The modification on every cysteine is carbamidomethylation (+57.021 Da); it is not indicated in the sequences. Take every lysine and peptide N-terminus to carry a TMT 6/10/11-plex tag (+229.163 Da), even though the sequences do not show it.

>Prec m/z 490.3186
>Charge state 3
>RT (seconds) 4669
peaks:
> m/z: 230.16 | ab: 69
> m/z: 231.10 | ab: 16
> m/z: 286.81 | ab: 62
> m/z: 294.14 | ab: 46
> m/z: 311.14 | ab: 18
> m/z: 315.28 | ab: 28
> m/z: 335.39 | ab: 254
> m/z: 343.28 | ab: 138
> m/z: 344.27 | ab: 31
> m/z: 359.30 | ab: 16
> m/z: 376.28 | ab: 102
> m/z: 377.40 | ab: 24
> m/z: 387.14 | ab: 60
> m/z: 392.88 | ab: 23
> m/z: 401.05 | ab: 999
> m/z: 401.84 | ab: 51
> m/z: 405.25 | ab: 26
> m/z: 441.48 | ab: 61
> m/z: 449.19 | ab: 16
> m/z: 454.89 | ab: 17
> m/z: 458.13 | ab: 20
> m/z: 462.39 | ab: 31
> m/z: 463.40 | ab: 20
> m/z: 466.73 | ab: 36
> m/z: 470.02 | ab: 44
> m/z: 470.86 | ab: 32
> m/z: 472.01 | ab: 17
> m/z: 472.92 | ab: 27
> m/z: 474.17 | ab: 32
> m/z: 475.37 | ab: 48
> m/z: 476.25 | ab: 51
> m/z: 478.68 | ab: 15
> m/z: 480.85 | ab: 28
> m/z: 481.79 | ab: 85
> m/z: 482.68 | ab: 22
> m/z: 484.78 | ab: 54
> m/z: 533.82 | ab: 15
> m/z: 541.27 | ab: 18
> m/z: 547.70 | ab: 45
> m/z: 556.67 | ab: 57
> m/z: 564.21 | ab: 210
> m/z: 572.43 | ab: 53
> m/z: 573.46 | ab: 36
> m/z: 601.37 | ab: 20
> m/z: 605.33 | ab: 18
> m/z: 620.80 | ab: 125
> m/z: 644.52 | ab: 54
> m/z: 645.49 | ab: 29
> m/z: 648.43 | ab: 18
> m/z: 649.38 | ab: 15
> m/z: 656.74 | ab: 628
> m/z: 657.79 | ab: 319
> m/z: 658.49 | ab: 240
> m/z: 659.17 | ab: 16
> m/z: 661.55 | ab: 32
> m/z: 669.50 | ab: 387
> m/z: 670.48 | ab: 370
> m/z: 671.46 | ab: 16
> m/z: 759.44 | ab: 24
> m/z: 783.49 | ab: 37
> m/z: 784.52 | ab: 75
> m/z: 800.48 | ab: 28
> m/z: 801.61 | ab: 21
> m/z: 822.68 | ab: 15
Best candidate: LFPGRPPVK
How sure: secure, 99%
Runners-up: none
Mods: only the fixed ones
Precursor error: +0.6 ppm
Share of listed intensity explained: 45%
Protein match: Sulfhydryl oxidase 2 (QSOX2, Q6ZRP7)
Location: 363-371
Species: Homo sapiens
Order not fixed by the main ion series: F2-G4
Peak assignments: 315.28 = a1 | 335.39 = y4^2+ | 343.28 = b1 | 376.28 = y1 | 377.40 = y1 isotope | 401.05 = b5^2+ | 462.39 = a2 | 475.37 = y2 | 481.79 = y7-NH3^2+ or y7-H2O^2+ | 564.21 = y8^2+ | 572.43 = y3 | 644.52 = b4 | 645.49 = b4 isotope | 669.50 = y4 | 800.48 = b5

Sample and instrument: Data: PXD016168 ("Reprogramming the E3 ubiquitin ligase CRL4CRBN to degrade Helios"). The sample analysed here came from Homo sapiens. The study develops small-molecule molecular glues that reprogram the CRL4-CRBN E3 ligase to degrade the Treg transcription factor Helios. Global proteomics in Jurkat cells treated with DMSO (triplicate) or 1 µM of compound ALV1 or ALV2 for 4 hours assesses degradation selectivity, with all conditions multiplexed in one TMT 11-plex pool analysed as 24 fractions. Peptides were produced with trypsin as the protease. Instrument and fragmentation method: Orbitrap Fusion Lumos, CID. Low-resolution MS/MS; allow 0.5 m/z on fragment masses.